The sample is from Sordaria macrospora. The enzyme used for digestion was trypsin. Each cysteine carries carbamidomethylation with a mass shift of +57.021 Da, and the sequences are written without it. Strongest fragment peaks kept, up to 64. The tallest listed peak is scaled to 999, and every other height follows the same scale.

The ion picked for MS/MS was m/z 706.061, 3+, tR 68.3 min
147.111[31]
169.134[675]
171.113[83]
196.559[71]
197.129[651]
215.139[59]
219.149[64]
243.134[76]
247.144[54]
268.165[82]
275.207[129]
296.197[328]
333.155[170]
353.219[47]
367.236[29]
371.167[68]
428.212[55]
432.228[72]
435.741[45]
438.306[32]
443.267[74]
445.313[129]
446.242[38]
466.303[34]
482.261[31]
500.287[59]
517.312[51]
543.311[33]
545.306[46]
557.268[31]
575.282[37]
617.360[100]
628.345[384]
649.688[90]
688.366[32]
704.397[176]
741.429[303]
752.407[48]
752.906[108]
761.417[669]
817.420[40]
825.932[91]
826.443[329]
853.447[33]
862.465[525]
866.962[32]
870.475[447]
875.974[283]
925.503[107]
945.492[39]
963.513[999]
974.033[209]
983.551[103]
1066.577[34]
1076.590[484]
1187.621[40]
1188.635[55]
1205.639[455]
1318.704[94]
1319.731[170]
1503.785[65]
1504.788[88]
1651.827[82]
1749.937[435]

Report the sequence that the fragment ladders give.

Converting the precursor at m/z 706.061 (3+) to neutral mass gives 2115.161 Da.

y series, C-terminal end first, starting from the mass of water plus a proton (19.018):
y1 147.111: +128.093 = K
y2 275.207: +128.096 = K
y4 445.313: +170.106 = a mass that would fit A + V, or G + L/I
y6 617.360: +172.047 = a mass that would fit D + G
y7 704.397: +87.037 = S
y8 761.417: +57.020 = G
y9 862.465: +101.048 = T
y10 963.513: +101.048 = T
y11 1076.590: +113.077 = L/I
y12 1205.639: +129.049 = E
y13 1318.704: +113.065 = L/I
y15 1503.785: +185.081 = a mass that would fit A + N, or G + Q
y17 1749.937: +246.152 = a mass that would fit F + V
From the final y ion to the full peptide (MH+): 366.23 = a gap, left open

Reading from the N-terminal end, the b series starts at a proton (1.007):
b2 171.113: +170.106 = a mass that would fit A + V, or G + L/I
b3 268.165: +97.052 = P
b4 367.236: +99.071 = V
b5 466.303: +99.067 = V

Given the precursor mass, the b ion at 466.303 and the y ion at 1503.785 break bonds that are 147.09 apart: F

From these steps alone: [170.106]PVVF[185.081]LELTTGS[172.047][170.106]KK. L stands for leucine or isoleucine, which have the same mass.

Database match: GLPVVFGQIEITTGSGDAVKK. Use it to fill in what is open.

GL accounts for the 170.106 gap (calc. 170.106).
GQ accounts for the 185.081 gap (calc. 185.080).
GD accounts for the 172.047 gap (calc. 172.048).
AV accounts for the 170.106 gap (calc. 170.106).
Its calculated mass is 2115.158 Da, and the precursor gives 2115.161.

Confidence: firm
Marked peaks: 963.513 -> y10, 169.134 -> int(PV-CO), 761.417 -> y8, 197.129 -> int(PV), 862.465 -> y9, 1076.590 -> y11, 1205.639 -> y12, 1749.937 -> y17, 628.345 -> int(PVVFGQ), 296.197 -> int(PVV), 704.397 -> y7, 333.155 -> int(FGQ), 445.313 -> y4, 275.207 -> y2, 617.360 -> y6, 1318.704 -> y13, 825.932 -> y16++, 1504.788 -> y15 isotope, 171.113 -> b2, 268.165 -> b3, 243.134 -> int(IE), 443.267 -> int(PVVF), 432.228 -> int(VFGQ), 1503.785 -> y15, 219.149 -> int(VF-CO), 500.287 -> int(PVVFG), 215.139 -> int(IT), 1188.635 -> y12-H2O isotope, 428.212 -> int(GQIE), 247.144 -> int(VF), 752.407 -> y15++, 817.420 -> y16-NH3++, 1187.621 -> y12-H2O, 945.492 -> y10-H2O, 446.242 -> int(FGQI), 466.303 -> b5, 543.311 -> y5-NH3, 866.962 -> y17-NH3++, 438.306 -> a5, 147.111 -> y1, 482.261 -> y10++, 367.236 -> b4